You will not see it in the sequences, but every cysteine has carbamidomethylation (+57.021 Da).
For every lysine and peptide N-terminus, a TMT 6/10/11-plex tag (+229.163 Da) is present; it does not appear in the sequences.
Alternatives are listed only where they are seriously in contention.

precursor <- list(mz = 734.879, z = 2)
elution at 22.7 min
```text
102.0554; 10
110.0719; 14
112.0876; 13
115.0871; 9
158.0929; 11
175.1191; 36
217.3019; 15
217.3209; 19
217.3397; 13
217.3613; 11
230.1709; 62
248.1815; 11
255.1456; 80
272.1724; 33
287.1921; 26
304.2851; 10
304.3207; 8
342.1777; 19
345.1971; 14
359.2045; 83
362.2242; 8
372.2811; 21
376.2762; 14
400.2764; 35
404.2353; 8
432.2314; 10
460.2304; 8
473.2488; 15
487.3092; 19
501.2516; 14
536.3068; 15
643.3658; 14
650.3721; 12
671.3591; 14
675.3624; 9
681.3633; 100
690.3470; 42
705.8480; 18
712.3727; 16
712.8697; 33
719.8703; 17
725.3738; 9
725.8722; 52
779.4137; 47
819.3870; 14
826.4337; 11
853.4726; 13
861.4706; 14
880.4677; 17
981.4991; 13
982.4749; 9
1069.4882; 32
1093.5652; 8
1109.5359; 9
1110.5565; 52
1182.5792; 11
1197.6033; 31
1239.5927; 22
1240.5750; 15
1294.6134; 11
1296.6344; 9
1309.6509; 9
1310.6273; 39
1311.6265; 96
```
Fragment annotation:
ion	m/z
y1 +R	175.1191
y2 +P	272.1724
y3 +S	359.2045
y6 +TTE	690.3470
y7 +E	819.3870
y9 +SY	1069.4882
y10 +L	1182.5792
b1 +G	287.1921
b2 +L	400.2764
b3 +S	487.3092
b4 +Y	650.3721
b5 +E	779.4137
b6 +T	880.4677
b8 +TE	1110.5565
y1-NH3	158.0929
y2-NH3	255.1456
y3-NH3	342.1777
a2	372.2811
precursor-H2O(2+)	725.8722
imm. E	102.0554
imm. R-NH3	112.0876
tag ion	230.1709
Call: GLSYETTESPR
Conf.: confident
Modified residues: only the fixed ones
Chemical formula: C60[13C]4H102N15[15N]O23
Explained intensity: 49%
Species: Rattus norvegicus

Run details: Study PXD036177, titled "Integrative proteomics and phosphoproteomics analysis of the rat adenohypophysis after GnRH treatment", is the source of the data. Sample species: Rattus norvegicus. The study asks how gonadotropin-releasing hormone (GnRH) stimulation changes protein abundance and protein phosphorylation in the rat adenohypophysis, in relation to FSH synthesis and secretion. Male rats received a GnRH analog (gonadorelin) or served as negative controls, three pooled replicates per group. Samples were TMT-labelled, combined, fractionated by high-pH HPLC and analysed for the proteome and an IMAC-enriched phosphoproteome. Experimental condition: material: adenohypophysis; multiplexed conditions: negative control and GnRH (gonadorelin) treated. Digested with trypsin. Peptides were fragmented with HCD and the spectra were recorded on Q Exactive HF.